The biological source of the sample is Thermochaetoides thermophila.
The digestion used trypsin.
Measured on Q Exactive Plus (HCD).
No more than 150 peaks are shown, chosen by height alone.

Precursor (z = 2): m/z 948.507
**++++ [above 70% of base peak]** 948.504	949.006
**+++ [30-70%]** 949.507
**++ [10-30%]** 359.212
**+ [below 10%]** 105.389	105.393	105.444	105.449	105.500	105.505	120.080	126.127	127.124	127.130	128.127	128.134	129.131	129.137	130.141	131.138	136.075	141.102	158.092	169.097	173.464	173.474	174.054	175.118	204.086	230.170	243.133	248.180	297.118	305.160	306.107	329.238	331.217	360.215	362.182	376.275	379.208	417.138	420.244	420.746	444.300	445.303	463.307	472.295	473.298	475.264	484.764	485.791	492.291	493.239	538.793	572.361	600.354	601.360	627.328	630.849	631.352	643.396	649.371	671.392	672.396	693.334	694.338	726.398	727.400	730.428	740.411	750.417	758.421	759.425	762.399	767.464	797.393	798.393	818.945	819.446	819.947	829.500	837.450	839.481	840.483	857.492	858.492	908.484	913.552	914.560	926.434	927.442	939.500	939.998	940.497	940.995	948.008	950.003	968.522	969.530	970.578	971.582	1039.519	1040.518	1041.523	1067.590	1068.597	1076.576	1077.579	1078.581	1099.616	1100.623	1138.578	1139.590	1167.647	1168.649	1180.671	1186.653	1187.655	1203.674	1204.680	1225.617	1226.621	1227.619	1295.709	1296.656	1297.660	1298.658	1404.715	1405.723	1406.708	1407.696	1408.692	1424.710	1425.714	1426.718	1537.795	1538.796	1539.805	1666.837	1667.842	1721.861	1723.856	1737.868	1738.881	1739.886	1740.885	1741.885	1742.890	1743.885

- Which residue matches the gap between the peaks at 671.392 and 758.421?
  Observed difference: 87.029. Matching residue: serine (S). Residue mass: 87.032.

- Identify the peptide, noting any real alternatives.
  [TMT6plex]-EIQASVLESW[Dioxidation]LGFR
Reliability: strong

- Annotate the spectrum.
  - immonium F, 120.080
- tag reporter, 126.127
- tag reporter, 127.124
- tag reporter, 127.130
- tag reporter, 128.127
- tag reporter, 128.134
- tag reporter, 129.131
- tag reporter, 129.137
- tag reporter, 130.141
- tag reporter, 131.138
- y1-NH3, 158.092
- y1, 175.118
- tag ion, 230.170
- int(LE), 243.133
- y2-NH3, 305.160
- int(SW[Dioxidation]), 306.107
- a1, 331.217
- b1, 359.212
- b1 iso1, 360.215
- y3-NH3, 362.182
- y3, 379.208
- a2, 444.300
- a2 iso1, 445.303
- b2, 472.295
- b2 iso1, 473.298
- y4-NH3, 475.264
- y4, 492.291
- a3, 572.361
- b3, 600.354
- b3 iso1, 601.360
- a4, 643.396
- b4, 671.392
- b4 iso1, 672.396
- y5-NH3, 693.334
- y5-NH3 iso1, 694.338
- a5, 730.428
- b5-H2O, 740.411
- b5, 758.421
- b5 iso1, 759.425
- y6, 797.393
- y6 iso1, 798.393
- a6, 829.500
- b6-H2O, 839.481
- b6-H2O iso1, 840.483
- b6, 857.492
- b6 iso1, 858.492
- y7, 926.434
- y7 iso1, 927.442
- precursor-H2O^2, 939.500
- precursor-NH3^2, 939.998
- precursor-NH3^2 iso1, 940.497
- precursor-NH3^2 iso2, 940.995
- precursor^2, 948.504
- precursor^2 iso1, 949.006
- precursor^2 iso2, 949.507
- precursor^2 iso3, 950.003
- b7, 970.578
- b7 iso1, 971.582
- y8, 1039.519
- y8 iso1, 1040.518
- y8 iso2, 1041.523
- b8, 1099.616
- b8 iso1, 1100.623
- y9, 1138.578
- y9 iso1, 1139.590
- b9, 1186.653
- b9 iso1, 1187.655
- y10, 1225.617
- y10 iso1, 1226.621
- y10 iso2, 1227.619
- y11, 1296.656
- y11 iso1, 1297.660
- y11 iso2, 1298.658
- b10, 1404.715
- b10 iso1, 1405.723
- y12-H2O, 1406.708
- y12-NH3, 1407.696
- y12-NH3 iso1, 1408.692
- y12, 1424.710
- y12 iso1, 1425.714
- y12 iso2, 1426.718
- y13, 1537.795
- y13 iso1, 1538.796
- y13 iso2, 1539.805

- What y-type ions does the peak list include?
  y1, y3, y4, y6, y7, y8, y9, y10, y11, y12 and y13.

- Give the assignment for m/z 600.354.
  The annotation at m/z 600.354 is b3, which stands for the first 3 residues (EIQ), charge 1+.

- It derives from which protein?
  Eukaryotic translation initiation factor 3 subunit K (CTHT_0019100, G0S2Z7, Chaetomium thermophilum), residues 175 to 188.